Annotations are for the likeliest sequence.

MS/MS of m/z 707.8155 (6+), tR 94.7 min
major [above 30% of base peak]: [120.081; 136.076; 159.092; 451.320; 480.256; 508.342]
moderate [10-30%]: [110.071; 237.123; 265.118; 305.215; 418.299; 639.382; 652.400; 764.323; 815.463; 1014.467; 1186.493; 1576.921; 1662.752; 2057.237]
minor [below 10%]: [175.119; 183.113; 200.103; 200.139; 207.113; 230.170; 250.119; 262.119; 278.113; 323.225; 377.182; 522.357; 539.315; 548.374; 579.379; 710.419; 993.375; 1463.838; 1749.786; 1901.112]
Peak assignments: 120.081 = F immonium; 159.092 = W immonium; 508.342 = y2; 451.320 = y1; 136.076 = Y immonium; 237.123 = a2; 110.071 = H immonium; 1662.752 = y12; 305.215 = whole tag; 265.118 = b2; 1014.467 = y6; 579.379 = y3; 200.103 = AQ internal; 1749.786 = y13; 262.119 = FN internal
Top hit: TYAQSQGWWTGEDEFNFAQVFSPADDHLDC[Carbamidomethyl]C[Carbamidomethyl]AGK[TMTpro]
Match confidence: low, 60%
Alternatives: something else [low, 40%]
Precursor neutral mass: 4240.849 Da

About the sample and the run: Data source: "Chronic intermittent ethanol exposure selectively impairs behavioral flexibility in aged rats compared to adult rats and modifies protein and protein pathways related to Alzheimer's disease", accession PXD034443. The material is from Rattus norvegicus. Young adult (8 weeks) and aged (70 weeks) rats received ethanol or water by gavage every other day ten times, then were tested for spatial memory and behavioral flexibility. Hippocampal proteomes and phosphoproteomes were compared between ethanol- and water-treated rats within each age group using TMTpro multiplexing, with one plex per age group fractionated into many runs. Sample conditions: material: hippocampus; time: young adult (8 weeks old at start); tmt mix: ethanol gavage and water gavage rats; fraction: 17. Enzyme: trypsin. Which instrument? Q Exactive HF.